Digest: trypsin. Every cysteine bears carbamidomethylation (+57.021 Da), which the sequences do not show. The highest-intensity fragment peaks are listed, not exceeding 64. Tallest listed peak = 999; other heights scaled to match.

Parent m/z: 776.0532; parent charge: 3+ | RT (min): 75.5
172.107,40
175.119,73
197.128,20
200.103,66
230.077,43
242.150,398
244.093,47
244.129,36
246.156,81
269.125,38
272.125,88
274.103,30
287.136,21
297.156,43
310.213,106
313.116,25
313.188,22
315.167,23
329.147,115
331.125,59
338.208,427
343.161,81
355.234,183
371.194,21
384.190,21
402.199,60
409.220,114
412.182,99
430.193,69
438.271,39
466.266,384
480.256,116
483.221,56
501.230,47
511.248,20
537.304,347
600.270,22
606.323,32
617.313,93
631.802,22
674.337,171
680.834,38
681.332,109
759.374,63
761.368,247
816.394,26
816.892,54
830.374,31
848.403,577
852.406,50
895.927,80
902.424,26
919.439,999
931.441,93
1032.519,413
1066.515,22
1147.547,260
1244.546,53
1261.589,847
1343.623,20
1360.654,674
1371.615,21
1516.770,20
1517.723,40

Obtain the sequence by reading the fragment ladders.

The precursor ion at m/z 776.0532 carries charge 3+, so its neutral mass is 2325.138 Da.

Here is the y series, read from the C-terminus and starting from water plus a proton (19.018):
y1 175.119: +156.101 = R
y2 246.156: +71.037 = A
y3 409.220: +163.064 = Y
y4 480.256: +71.036 = A
y5 617.313: +137.057 = H
y6 674.337: +57.024 = G
y7 761.368: +87.031 = S
y8 848.403: +87.035 = S
y9 919.439: +71.036 = A
y10 1032.519: +113.080 = L/I
y11 1147.547: +115.028 = D
y12 1261.589: +114.042 = N
y13 1360.654: +99.065 = V
Delta mass, final y ion to intact peptide (MH+): 965.49 = residues not identified by this step

b ladder as read from the N-terminus, with a proton (1.007) as the base:
b 338.208: +337.201 = residues not identified by this step
b 466.266: +128.058 = Q
b 537.304: +71.038 = A

Across the two ladders, b 537.304 to the complement of y 1360.654: 429.19 = residues not identified by this step

Combined: <gap 337.201>QA<gap 429.19>VNDLASSGHAYAR. These steps give only the mass of each gap. I and L are not distinguished.

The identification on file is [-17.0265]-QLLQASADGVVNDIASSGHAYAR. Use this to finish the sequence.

[-17.0265]-QLL weighs 337.200, for the gap of 337.201.
SADGV weighs 429.186, for the gap of 429.19.
Calculated mass 2325.135 Da; observed 2325.138 Da.

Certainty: 0.99
Assignments: {"172.11": "internal QA-CO", "175.12": "y_1", "197.13": "a_2", "200.10": "internal QA", "230.08": "internal ND", "242.15": "internal LQ", "244.09": "internal ADG", "246.16": "y_2", "269.13": "internal QAS-H2O", "272.13": "internal DGV", "274.10": "internal SAD", "287.14": "internal QAS", "310.21": "a_3", "313.19": "internal LQA", "329.15": "internal VND", "331.13": "internal SADG", "338.21": "b_3", "343.16": "internal NDI", "355.23": "internal LLQ", "371.19": "internal DGVV", "409.22": "y_3", "438.27": "a_4", "466.27": "b_4", "480.26": "y_4", "537.30": "b_5", "606.32": "b_6-H2O", "617.31": "y_5", "674.34": "y_6", "680.83": "y_13^2", "761.37": "y_7", "816.39": "y_16^2", "848.40": "y_8", "919.44": "y_9", "1032.52": "y_10", "1147.55": "y_11", "1261.59": "y_12", "1343.62": "y_13-NH3", "1360.65": "y_13"}